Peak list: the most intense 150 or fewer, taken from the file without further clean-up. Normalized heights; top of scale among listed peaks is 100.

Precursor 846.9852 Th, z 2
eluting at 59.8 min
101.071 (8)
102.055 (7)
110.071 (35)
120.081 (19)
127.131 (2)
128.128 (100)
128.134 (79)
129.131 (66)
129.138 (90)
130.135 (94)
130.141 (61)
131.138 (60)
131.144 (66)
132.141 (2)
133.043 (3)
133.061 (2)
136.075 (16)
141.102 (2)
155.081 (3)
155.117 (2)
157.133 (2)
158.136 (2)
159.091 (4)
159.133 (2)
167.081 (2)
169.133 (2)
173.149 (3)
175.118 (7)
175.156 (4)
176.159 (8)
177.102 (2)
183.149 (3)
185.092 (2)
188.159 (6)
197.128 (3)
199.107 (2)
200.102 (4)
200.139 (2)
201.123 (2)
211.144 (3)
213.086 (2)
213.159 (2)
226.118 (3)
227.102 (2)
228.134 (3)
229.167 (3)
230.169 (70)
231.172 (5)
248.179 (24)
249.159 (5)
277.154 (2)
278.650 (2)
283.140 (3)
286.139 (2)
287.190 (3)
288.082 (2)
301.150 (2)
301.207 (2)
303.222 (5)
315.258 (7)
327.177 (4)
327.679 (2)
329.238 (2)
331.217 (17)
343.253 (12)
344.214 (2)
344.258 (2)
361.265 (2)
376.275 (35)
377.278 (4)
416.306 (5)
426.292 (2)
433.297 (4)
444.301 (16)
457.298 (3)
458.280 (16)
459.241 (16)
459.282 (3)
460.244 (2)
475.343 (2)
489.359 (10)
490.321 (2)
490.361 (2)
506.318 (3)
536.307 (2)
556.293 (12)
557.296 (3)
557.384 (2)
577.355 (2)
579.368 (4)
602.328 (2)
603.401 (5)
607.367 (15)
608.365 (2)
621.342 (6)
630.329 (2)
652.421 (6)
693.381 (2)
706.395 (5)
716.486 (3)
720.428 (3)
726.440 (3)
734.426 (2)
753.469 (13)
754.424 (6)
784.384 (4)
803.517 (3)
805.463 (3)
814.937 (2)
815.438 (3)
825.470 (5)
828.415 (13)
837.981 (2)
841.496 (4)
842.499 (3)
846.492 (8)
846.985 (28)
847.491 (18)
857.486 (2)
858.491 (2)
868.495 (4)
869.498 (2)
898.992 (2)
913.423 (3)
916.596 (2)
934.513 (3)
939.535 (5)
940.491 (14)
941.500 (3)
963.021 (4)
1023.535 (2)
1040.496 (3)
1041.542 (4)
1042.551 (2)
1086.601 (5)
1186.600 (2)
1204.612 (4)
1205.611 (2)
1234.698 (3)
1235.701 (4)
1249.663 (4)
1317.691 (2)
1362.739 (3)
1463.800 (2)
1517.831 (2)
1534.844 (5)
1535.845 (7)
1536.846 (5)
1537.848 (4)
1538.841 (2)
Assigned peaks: 376.28 y1 | 489.36 y2 | 652.42 y3 | 753.47 y4 | 868.50 y5 | 939.54 y6 | 1086.60 y7 | 1249.66 y8 | 1362.74 y9 | 331.22 b1 | 444.30 b2 | 607.37 b3 | 825.47 b5 | 940.49 b6 | 1041.54 b7 | 1204.61 b8 | 1317.69 b9 | 426.29 b2-H2O | 1023.54 b7-H2O | 1186.60 b8-H2O | 303.22 a1 | 416.31 a2 | 579.37 a3 | 837.98 precursor-H2O^2+ | 846.99 precursor^2+ | 120.08 imm. F | 136.08 imm. Y | 230.17 tag ion | 127.13 reporter ion | 128.13 reporter ion | 128.13 reporter ion | 129.13 reporter ion | 129.14 reporter ion | 130.14 reporter ion | 130.14 reporter ion | 131.14 reporter ion | 131.14 reporter ion | 132.14 reporter ion M+1 | 231.17 tag ion M+1 | 377.28 y1 M+1 | 490.36 y2 M+1 | 847.49 precursor^2+ M+1 | 869.50 y5 M+1 | 941.50 b6 M+1 | 1042.55 b7 M+1 | 1205.61 b8 M+1
Peptide call: (tmt)-TLYFADTYLK(tmt)
Estimated confidence: high, 99%
Also possible: none close
Mods: a TMT 6/10/11-plex tag on the N-terminus and a TMT 6/10/11-plex tag on K10; Theoretical neutral mass: 1691.9540 Da; Mass error: +1.1 ppm; Explained intensity: 69%; Bond coverage: 9 of 9; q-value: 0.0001; Protein's organism: Homo sapiens; Observed mass: 1691.956 Da

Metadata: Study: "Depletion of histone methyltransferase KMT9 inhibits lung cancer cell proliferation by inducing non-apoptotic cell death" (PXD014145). In terms of species, the sample is from Homo sapiens. The study asks what the histone methyltransferase KMT9 does in lung cancer cells. A549 lung adenocarcinoma cells were transfected with control siRNA or siRNA against KMT9alpha (4 replicates each), and proteomes were compared by TMT multiplexing alongside RNA-Seq and functional assays. Sample conditions: strain: A549; material: cells; time: 3 days after transfection; medium: DMEM with 10% fetal calf serum; mixed conditions: siControl and siKMT9alpha knock-down, 4 replicates each. enzyme=trypsin. MS instrument: Q Exactive | fragmentation: HCD.